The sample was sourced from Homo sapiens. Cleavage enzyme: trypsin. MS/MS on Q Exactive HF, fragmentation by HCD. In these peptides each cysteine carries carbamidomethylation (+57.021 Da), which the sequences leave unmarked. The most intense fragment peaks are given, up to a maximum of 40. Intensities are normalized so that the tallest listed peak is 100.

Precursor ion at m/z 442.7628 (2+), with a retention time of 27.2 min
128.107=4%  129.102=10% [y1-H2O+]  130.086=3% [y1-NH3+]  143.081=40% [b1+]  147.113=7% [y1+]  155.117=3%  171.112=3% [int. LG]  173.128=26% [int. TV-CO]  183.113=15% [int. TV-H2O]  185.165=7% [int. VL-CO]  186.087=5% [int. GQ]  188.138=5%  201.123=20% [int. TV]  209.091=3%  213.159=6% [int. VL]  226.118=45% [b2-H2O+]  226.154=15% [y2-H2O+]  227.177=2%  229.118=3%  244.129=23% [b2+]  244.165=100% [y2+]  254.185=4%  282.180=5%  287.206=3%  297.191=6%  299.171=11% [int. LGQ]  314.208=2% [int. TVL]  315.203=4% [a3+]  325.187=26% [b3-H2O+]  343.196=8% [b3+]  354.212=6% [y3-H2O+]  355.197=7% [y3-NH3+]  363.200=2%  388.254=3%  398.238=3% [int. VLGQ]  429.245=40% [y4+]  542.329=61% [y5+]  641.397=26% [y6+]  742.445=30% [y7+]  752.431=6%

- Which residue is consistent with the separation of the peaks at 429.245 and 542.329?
  The interval measures 113.084 and matches leucine or isoleucine (L/I), residue mass 113.084.

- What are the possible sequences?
  [Carbamyl]-VTVLGQPK, probability 0.90

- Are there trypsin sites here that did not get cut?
  None present.

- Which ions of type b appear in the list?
  b1, b2 and b3.